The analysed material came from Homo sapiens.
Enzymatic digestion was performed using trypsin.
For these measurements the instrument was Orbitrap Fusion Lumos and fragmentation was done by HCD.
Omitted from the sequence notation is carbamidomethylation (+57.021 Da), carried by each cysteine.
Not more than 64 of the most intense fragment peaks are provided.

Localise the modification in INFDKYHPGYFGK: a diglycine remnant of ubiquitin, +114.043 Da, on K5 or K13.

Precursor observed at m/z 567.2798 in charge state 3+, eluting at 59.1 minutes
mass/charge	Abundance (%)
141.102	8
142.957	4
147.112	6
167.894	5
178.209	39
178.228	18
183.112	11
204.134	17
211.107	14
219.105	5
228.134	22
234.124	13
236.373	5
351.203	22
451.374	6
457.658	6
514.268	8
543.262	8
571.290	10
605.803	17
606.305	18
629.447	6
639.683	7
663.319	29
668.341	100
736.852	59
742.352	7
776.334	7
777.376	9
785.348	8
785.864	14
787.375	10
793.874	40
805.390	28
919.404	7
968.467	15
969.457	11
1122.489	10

The modified residue is K5: INFDK[GG]YHPGYFGK. Judged by y3 at 351.203, y6 at 668.341 and y7 at 805.390, the fit is to K5 and not to K13.

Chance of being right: 99%
Interpreted peaks: 147.112 [y1], 204.134 [y2], 351.203 [y3], 514.268 [y4], 571.290 [y5], 668.341 [y6], 805.390 [y7], 968.467 [y8], 605.803 [y9^2], 663.319 [y10^2], 736.852 [y11^2], 793.874 [y12^2], 228.134 [b2], 777.376 [b12^2], 785.348 [y12-NH3^2], 211.107 [b2-NH3], 606.305 [y9^2+i]